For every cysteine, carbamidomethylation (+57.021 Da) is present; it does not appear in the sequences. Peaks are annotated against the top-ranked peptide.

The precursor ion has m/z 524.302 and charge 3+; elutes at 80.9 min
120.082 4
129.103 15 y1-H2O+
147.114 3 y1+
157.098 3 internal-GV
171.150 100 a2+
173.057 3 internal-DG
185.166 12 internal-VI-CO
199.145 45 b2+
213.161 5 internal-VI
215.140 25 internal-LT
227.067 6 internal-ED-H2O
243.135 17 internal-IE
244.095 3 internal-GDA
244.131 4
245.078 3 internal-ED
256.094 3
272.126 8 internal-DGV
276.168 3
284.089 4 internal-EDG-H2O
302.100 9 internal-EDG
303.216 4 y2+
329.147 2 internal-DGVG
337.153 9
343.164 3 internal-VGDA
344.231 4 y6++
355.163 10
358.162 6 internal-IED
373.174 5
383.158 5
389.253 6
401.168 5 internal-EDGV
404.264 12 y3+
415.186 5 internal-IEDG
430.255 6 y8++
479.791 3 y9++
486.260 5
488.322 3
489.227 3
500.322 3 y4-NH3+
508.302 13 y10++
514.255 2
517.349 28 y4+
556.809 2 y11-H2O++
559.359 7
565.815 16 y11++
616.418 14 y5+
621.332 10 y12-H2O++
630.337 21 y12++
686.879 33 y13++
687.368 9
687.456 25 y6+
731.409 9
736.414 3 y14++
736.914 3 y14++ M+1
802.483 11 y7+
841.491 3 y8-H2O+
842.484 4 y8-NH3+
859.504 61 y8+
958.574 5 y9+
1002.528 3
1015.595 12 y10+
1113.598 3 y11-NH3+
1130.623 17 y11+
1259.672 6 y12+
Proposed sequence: VVIEDGVGDAVLTRK
ID confidence: 0.99
Modifications: none | Molecular formula: C68H119N19O23 | Share of listed intensity explained: 87% | Source protein: Complement C3 (C3, P01027) | Organism: Mus musculus | Measured neutral mass: 1569.884 Da | Residues the ladder does not order: none

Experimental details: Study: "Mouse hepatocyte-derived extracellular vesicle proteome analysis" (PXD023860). Taxonomy: Mus musculus. The sample: strain: AML12; material: extracellular vesicles from hepatocyte conditioned medium; genotype: wild type; medium: serum-free medium; time: 48 h conditioning; extract: ultracentrifugation EV pellet. The sample was digested using trypsin. Note that the instrument was Q Exactive.